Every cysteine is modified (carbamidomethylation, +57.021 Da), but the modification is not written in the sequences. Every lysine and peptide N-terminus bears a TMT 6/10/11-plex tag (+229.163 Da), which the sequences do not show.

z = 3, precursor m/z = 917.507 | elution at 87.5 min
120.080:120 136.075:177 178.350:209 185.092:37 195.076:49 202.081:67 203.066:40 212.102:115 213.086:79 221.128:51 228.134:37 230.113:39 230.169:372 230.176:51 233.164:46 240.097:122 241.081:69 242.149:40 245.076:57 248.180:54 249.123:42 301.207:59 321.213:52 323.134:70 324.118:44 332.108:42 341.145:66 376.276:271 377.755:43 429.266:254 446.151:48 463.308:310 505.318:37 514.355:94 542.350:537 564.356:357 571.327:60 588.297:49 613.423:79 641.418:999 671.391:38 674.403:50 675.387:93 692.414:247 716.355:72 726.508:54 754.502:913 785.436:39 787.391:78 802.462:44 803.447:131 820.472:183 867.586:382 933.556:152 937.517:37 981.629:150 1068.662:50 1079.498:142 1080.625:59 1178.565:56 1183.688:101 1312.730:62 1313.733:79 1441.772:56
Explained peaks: immonium F 120.080 | internal NS 202.081 | internal SD 203.066 | internal QT-18 212.102 | internal TF-28 221.128 | internal IN 228.134 | internal QT 230.113 | intact tag 230.169 | internal QL 242.149 | internal DE 245.076 | internal TF 249.123 | b1 301.207 | internal SDE 332.108 | y1 376.276 | b2 429.266 | internal NSDE 446.151 | y2 463.308 | a3 514.355 | b3 542.350 | y3 564.356 | a4 613.423 | b4 641.418 | y4-18 674.403 | y4-17 675.387 | y4 692.414 | a5 726.508 | b5 754.502 | y5-18 802.462 | y5-17 803.447 | y5 820.472 | b6 867.586 | y6 933.556 | b7 981.629 | b8 1068.662 | y7 1080.625 | b9 1183.688 | b10 1312.730 | b10 13C 1313.733 | b11 1441.772
Peptide: AQLVIINSDEEQTFLQQTSK [strong, 90%]
Mods: only the fixed ones | Calculated mass: 2749.4904 Da | Share of listed intensity explained: 79% | Bonds covered: 18 of 19 | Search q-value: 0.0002 | Organism: Mus musculus

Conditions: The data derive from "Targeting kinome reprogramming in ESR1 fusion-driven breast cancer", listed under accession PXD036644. The study's record names Homo sapiens and Mus musculus. Recorded for this sample: material: patient-derived xenograft tumor; clinical group: ER-positive breast cancer; fraction: 04. The proteins had been digested by trypsin. Acquired on LTQ Orbitrap with HCD.